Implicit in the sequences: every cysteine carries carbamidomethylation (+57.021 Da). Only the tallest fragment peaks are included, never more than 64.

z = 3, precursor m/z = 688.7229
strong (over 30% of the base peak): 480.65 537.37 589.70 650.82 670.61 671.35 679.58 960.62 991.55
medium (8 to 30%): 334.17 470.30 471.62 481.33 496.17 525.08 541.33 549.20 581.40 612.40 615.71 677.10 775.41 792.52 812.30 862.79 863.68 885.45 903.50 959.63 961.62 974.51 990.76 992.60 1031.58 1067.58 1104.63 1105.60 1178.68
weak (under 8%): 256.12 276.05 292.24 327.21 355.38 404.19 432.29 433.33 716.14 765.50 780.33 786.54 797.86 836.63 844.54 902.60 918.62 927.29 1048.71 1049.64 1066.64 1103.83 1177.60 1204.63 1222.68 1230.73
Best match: NPQTGK[Label:13C(6)15N(2)]EIDIPASK[Label:13C(6)15N(2)]VPAFK[Label:13C(6)15N(2)]
Confidence: very strong, 99%
Not ruled out: none
Chemical formula: C74[13C]18H150N18[15N]6O28
Calculated monoisotopic mass: 2063.1477 Da
Mass error: -0.4 ppm
Explained intensity: 45%
Protein match: DNA-binding protein HU (hup, Q99U17)
Location: 62-80
Precursor neutral mass: 2063.147 Da
Peak labels: 432.29: y8^2; 470.30: y4; 480.65: y9^2; 496.17: b9^2; 537.37: y10^2; 650.82: y18^3; 671.35: b13-H2O^2; 716.14: y13^2; 792.52: y7; 927.29: y17^2; 960.62: y9; 961.62: y9 iso1; 974.51: b9-NH3; 991.55: b9; 992.60: b9 iso1; 1104.63: b10; 1105.60: b10 iso1

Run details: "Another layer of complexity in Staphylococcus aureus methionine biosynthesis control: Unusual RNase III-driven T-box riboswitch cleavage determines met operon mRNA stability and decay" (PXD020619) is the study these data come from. The sample derives from Staphylococcus aureus subsp. aureus str. Newman. The sample: strain: Newman; material: cells; medium: chemically defined medium without methionine; treatment: methionine addition after methionine deprivation; dose: 10 mM methionine. Protease used: trypsin. The fragment scans are low resolution (about ±0.5 m/z).